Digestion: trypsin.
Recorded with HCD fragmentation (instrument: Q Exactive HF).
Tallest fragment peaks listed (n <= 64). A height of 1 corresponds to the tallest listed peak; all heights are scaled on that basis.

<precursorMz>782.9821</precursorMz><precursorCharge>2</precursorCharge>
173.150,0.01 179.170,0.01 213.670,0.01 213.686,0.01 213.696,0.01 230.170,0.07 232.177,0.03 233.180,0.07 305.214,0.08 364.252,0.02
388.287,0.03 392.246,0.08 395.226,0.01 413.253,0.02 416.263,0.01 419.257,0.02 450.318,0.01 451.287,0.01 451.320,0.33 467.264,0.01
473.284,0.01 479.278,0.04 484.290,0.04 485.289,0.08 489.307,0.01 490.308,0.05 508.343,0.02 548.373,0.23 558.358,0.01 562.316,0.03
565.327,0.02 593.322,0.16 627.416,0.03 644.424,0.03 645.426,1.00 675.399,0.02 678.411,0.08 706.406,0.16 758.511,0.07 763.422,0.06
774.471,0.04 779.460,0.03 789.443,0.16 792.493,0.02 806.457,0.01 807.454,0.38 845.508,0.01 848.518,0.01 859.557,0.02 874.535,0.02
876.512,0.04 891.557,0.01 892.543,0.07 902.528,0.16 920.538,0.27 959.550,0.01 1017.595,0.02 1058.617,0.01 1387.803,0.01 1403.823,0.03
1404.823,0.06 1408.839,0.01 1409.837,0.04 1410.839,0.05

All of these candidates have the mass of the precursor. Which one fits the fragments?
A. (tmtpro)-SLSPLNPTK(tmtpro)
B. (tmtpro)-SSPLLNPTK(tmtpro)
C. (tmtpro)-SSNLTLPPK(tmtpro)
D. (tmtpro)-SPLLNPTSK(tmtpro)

Choice C ((tmtpro)-SSNLTLPPK(tmtpro)). Matches (b and y ions) = 2 for A, 3 for B, 12 for C and 3 for D.

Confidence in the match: high, 99%
Fragment assignments:
305.214 → tag ion
364.252 → a1
392.246 → b1
451.287 → a2
451.320 → y1
479.278 → b2
548.373 → y2
565.327 → a3
593.322 → b3
627.416 → y3-H2O
645.426 → y3
678.411 → a4
706.406 → b4
758.511 → y4
774.471 → precursor-NH3^2
779.460 → a5
789.443 → b5-H2O
807.454 → b5
859.557 → y5
892.543 → a6
902.528 → b6-H2O
920.538 → b6
1017.595 → b7